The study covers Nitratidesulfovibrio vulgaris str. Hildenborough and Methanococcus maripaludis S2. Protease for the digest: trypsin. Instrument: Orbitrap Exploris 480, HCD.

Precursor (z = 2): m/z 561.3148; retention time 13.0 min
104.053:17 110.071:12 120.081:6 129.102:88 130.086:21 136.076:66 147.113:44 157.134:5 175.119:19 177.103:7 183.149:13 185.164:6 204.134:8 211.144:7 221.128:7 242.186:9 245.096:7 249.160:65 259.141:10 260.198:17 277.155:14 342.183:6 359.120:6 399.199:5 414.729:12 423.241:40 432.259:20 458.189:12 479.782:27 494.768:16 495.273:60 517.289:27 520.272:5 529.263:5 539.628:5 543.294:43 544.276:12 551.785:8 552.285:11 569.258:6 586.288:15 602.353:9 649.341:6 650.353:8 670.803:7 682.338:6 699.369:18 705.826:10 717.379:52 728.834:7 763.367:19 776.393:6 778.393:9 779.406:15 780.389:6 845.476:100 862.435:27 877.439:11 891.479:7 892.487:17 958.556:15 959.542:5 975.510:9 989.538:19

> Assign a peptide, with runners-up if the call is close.
YLKDENVIK
Estimated confidence: confident
Competing matches: none close

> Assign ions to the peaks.
129.102 = y1-H2O, 130.086 = y1-NH3, 136.076 = imm(Y), 147.113 = y1, 242.186 = y2-H2O, 249.160 = a2, 260.198 = y2, 277.155 = b2, 359.120 = DEN internal, 414.729 = y7-NH3 2+, 423.241 = y7 2+, 458.189 = DENV internal, 479.782 = y8 2+, 520.272 = b4, 602.353 = y5, 699.369 = y6-H2O, 717.379 = y6, 763.367 = b6, 845.476 = y7, 862.435 = b7, 958.556 = y8, 975.510 = b8

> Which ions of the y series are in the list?
y1, y2, y5, y6, y7 and y8.